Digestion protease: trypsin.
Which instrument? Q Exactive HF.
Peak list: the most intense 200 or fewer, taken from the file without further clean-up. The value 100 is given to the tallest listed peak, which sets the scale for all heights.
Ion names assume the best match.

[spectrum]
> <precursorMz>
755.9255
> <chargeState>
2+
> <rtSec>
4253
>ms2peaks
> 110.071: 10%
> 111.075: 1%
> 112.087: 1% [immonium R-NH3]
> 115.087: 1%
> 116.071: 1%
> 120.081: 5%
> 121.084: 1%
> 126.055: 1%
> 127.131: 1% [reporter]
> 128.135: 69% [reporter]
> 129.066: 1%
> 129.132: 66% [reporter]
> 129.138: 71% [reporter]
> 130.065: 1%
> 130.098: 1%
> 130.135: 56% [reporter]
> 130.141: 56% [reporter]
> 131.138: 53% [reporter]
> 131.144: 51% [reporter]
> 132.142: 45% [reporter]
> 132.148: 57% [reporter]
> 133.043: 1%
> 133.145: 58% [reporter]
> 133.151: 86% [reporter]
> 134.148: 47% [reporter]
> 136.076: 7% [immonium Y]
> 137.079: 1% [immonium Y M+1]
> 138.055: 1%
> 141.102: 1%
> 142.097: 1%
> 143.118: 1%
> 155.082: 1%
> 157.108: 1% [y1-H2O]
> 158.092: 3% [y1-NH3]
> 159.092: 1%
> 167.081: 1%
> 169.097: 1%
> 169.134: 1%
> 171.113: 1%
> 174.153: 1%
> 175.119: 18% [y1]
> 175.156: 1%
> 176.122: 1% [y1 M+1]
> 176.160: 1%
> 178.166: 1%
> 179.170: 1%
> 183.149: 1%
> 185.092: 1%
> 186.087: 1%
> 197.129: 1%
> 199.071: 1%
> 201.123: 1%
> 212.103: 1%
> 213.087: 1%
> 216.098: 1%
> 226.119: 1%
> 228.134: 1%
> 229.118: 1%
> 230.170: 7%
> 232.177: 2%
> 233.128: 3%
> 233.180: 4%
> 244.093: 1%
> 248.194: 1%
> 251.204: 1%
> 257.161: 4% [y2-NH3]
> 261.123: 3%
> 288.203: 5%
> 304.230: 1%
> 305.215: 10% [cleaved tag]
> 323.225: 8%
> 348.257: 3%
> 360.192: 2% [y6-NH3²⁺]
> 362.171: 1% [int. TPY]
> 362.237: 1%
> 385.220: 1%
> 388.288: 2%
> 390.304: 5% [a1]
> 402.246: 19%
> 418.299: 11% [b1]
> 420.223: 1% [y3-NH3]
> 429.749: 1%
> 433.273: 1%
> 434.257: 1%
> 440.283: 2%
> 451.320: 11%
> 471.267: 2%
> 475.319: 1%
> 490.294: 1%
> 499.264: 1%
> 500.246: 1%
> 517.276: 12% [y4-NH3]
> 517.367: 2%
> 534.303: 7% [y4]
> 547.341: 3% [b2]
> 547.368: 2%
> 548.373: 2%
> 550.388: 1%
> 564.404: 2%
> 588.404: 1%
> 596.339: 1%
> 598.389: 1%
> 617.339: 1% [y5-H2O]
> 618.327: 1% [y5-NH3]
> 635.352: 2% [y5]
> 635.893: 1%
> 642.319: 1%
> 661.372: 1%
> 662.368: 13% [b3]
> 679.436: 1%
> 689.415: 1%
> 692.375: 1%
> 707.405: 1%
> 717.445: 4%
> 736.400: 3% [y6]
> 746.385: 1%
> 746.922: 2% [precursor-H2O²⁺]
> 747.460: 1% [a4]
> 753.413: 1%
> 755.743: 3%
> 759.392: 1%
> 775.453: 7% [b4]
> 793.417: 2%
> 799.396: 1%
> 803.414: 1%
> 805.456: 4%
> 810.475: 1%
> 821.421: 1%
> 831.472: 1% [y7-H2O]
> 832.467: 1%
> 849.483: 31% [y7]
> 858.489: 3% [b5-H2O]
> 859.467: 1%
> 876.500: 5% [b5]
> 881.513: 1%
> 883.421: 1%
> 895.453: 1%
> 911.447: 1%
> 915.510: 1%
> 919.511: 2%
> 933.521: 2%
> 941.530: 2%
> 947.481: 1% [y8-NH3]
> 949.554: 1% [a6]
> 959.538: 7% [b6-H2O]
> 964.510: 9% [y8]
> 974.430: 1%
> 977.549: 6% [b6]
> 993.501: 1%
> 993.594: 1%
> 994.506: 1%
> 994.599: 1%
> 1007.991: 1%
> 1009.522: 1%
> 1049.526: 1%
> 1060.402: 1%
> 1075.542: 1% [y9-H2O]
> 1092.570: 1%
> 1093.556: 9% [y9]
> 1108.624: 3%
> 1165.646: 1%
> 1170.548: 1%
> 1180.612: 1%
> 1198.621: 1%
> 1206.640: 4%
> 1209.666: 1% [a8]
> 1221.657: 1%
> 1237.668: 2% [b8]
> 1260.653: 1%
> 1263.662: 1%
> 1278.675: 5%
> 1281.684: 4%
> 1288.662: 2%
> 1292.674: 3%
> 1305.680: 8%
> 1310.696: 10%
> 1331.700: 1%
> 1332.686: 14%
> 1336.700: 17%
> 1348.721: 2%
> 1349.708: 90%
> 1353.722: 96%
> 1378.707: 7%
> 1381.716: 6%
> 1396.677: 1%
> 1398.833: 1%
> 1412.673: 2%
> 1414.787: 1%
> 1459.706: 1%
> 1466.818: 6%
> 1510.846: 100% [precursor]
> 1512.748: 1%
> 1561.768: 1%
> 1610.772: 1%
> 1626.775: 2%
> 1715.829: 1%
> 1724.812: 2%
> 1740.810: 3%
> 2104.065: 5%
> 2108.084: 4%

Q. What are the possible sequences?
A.
1. [TMTpro]-LEDLTTPYVR, 99%

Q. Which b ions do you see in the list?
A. b1, b2, b3, b4, b5, b6 and b8.